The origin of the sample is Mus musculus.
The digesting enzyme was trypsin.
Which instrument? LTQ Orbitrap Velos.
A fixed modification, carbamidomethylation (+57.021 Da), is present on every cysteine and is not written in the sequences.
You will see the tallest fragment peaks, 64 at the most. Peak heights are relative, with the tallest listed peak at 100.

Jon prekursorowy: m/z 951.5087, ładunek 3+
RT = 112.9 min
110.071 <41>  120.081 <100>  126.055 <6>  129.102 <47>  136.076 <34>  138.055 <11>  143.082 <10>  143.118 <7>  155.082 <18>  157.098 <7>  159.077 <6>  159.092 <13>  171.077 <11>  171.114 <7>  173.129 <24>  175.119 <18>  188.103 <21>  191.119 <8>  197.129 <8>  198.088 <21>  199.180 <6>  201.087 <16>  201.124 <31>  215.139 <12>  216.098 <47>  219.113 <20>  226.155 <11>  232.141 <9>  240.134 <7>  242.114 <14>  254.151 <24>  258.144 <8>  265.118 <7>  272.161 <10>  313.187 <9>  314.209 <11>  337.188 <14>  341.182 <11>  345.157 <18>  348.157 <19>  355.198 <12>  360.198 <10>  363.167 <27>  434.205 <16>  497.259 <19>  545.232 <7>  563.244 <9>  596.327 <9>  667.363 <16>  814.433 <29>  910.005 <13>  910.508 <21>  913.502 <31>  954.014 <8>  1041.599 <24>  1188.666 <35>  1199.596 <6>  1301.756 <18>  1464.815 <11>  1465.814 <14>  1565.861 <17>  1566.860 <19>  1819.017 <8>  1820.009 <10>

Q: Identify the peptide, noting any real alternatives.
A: {"NTFAEITGLSPGVTYLFKVFAVHQGR": "99%"}

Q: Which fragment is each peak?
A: y1 at 175.119, y2 at 232.141, y3 at 360.198, y4 at 497.259, y5 at 596.327, y6 at 667.363, y7 at 814.433, y8 at 913.502, y9 at 1041.599, y10 at 1188.666, y11 at 1301.756, y12 at 1464.815, y13 at 1565.861, y16 at 1819.017, y16²⁺ at 910.005, b2 at 216.098, b3 at 363.167, b4 at 434.205, b5 at 563.244, b2-H2O at 198.088, b3-H2O at 345.157, b5-H2O at 545.232, a2 at 188.103, internal-GV-CO at 129.102, internal-GL-CO at 143.118, internal-PG at 155.082, internal-GV at 157.098, internal-TG at 159.077, internal-GL at 171.114, internal-LS-CO at 173.129, internal-FA-CO at 191.119, internal-IT-H2O at 197.129, internal-AE at 201.087, internal-LS at 201.124, internal-IT at 215.139, internal-FA at 219.113, internal-GLS-H2O at 240.134, internal-SPG at 242.114, internal-PGV at 254.151, internal-GLS at 258.144, internal-TY at 265.118, internal-ITG at 272.161, internal-SPGV at 341.182, internal-FAE at 348.157, internal-GLSP at 355.198, imm. H at 110.071, imm. F at 120.081, imm. Y at 136.076, y16²⁺ isotope at 910.508, y12 isotope at 1465.814, y13 isotope at 1566.860, y16 isotope at 1820.009

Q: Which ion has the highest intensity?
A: m/z 120.081: imm. F, the immonium ion of phenylalanine.

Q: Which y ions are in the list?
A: y1, y2, y3, y4, y5, y6, y7, y8, y9, y10, y11, y12, y13 and y16.

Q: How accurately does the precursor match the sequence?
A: A theoretical m/z of 951.5080 puts the error at +0.8 ppm.